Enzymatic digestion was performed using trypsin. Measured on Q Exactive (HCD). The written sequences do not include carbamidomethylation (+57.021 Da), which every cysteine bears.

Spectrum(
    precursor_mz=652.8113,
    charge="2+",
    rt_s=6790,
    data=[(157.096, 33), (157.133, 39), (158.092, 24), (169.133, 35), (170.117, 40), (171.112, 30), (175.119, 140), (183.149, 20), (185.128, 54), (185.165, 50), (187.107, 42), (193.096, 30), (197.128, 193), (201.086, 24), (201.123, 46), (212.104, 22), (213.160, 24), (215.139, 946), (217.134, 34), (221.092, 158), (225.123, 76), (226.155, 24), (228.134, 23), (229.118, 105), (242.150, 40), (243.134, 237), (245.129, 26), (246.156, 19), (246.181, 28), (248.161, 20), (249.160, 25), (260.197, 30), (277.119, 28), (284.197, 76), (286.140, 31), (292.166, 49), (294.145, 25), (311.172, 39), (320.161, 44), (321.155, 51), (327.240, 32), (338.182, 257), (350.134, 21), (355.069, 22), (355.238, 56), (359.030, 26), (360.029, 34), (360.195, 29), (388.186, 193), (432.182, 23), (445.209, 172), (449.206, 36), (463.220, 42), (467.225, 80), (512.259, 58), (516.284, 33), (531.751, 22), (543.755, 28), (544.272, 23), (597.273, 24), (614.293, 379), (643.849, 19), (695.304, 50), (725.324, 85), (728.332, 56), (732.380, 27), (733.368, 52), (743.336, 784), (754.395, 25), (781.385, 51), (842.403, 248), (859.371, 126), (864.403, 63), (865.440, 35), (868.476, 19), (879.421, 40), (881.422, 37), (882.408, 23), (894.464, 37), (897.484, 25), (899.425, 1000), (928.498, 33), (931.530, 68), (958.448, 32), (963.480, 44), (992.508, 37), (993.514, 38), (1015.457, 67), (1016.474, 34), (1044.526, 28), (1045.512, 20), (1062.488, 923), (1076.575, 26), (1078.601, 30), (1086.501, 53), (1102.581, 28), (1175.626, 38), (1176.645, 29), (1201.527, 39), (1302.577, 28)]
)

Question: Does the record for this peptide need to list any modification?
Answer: No, none to report.

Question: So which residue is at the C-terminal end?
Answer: It is arginine (R).

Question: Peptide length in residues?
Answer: Residues: 10.

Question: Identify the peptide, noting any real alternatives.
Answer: EIYGVEFEYR (almost certain)

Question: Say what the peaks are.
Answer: 175.119 [y1], 338.182 [y2], 467.225 [y3], 614.293 [y4], 743.336 [y5], 842.403 [y6], 899.425 [y7], 1062.488 [y8], 531.751 [y8++], 243.134 [b2], 463.220 [b4], 158.092 [y1-NH3], 321.155 [y2-NH3], 725.324 [y5-H2O], 881.422 [y7-H2O], 225.123 [b2-H2O], 388.186 [b3-H2O], 445.209 [b4-H2O], 544.272 [b5-H2O], 215.139 [a2], 157.096 [internal GV], 193.096 [internal YG-CO], 201.123 [internal VE-CO], 221.092 [internal YG], 229.118 [internal VE], 277.119 [internal EF], 286.140 [internal GVE], 320.161 [internal YGV], 449.206 [internal YGVE]

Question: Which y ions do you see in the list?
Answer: y1, y2, y3, y4, y5, y6, y7 and y8.

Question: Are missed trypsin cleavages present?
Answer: No, none.

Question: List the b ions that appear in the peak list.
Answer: b2 and b4.

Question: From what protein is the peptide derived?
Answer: 3-isopropylmalate dehydrogenase (leuB, O66607), residues 31 to 40.